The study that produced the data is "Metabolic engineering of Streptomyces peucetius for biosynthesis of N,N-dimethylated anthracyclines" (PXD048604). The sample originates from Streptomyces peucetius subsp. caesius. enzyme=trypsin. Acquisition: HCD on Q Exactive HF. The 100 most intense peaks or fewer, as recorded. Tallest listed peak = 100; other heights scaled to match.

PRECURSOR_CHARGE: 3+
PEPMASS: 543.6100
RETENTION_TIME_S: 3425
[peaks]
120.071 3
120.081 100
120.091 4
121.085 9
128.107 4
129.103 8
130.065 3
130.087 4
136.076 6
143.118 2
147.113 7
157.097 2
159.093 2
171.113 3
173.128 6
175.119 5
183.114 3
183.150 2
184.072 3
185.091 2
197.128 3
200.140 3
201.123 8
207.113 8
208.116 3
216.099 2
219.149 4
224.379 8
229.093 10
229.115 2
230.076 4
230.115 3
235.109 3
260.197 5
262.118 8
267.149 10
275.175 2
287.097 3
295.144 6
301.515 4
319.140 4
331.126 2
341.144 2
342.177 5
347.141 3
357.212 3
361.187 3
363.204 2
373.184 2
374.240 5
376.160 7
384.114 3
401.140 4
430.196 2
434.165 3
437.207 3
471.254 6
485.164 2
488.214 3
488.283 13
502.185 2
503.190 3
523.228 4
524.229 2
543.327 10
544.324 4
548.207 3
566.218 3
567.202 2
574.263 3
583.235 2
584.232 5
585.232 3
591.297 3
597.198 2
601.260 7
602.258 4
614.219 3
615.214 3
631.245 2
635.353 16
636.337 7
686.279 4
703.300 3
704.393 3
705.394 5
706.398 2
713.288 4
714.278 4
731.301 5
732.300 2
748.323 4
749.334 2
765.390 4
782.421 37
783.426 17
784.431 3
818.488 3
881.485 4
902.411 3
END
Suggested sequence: VTNDGNFVFFNNLK, probability 99%
Elemental formula: C75H109N19O22
Calculated mass: 1627.7995 Da
Error: +5.3 ppm
Source protein: TerD family protein (OGH68_10700, A0ABY6I829)
Residues: 54-67
Organism: Streptomyces peucetius
Neutral mass: 1627.808 Da
Order not fixed by the main ion series: V1-T2, N3-D4, G5-N6
Assigned peaks: 120.081 = imm. F, 121.085 = imm. F isotope, 129.103 = y1-H2O, 130.087 = y1-NH3, 147.113 = y1, 173.128 = a2, 183.114 = b2-H2O, 201.123 = b2, 216.099 = int. TN, 229.093 = int. NN, 230.076 = int. ND, 260.197 = y2, 262.118 = int. NF, 267.149 = int. FF-CO, 287.097 = int. NDG, 295.144 = int. FF, 319.140 = int. GNF, 331.126 = int. TND, 342.177 = int. NNL, 357.212 = y3-NH3, 361.187 = int. NFV, 374.240 = y3, 376.160 = int. FNN, 401.140 = int. NDGN, 430.196 = b4, 434.165 = int. DGNF, 471.254 = y4-NH3, 488.283 = y4, 523.228 = int. FFNN, 524.229 = int. FFNN isotope, 584.232 = b6-NH3, 585.232 = b6-NH3 isotope, 601.260 = b6, 602.258 = b6 isotope, 635.353 = y5, 731.301 = b7-NH3, 732.300 = b7-NH3 isotope, 748.323 = b7, 765.390 = y6-NH3, 782.421 = y6, 783.426 = y6 isotope, 784.431 = y6 2nd isotope, 881.485 = y7